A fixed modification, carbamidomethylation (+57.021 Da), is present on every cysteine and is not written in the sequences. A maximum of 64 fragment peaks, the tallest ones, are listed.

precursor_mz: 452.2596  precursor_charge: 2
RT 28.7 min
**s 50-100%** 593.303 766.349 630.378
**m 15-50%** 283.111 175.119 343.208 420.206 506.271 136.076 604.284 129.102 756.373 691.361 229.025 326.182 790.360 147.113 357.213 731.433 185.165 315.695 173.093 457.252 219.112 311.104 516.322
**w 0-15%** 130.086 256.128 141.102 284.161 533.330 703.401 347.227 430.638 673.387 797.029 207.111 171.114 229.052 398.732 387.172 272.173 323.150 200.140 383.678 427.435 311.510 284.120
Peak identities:
129.102 → y(1)-H2O+
130.086 → y(1)-NH3+
147.113 → y(1)+
173.093 → b(2)+
256.128 → b(3)-H2O+
284.161 → internal-PSV
315.695 → y(6)++
347.227 → y(3)+
357.213 → y(7)-H2O++
533.330 → y(5)+
630.378 → y(6)+
731.433 → y(7)+
Peptide call: ATTPSVTVK, firm, 99%
PTMs: none | Molecular formula: C39H70N10O14 | Mass error: -2.9 ppm | Backbone bonds with an ion: 5 of 8 | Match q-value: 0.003 | Protein: E3 ubiquitin-protein ligase HECW1 (HECW1, Q76N89) | Organism: Homo sapiens | Precursor neutral mass: 902.505 Da | Order taken from the database: A1-T2, S5-V6, T7-V8
Probable co-eluting peptide: M[Oxidation]YSYPAR [z=2] - y(1)+ 175.119, b(2)+ 311.104, y(3)+ 343.208, y(4)+ 506.271, y(5)+ 593.303, y(6)+ 756.373

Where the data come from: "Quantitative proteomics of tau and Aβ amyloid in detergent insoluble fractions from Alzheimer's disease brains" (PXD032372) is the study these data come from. Sample from Homo sapiens. Proteins were proteolysed with trypsin. The measurements used Orbitrap Eclipse as the mass spectrometer and HCD for fragmentation.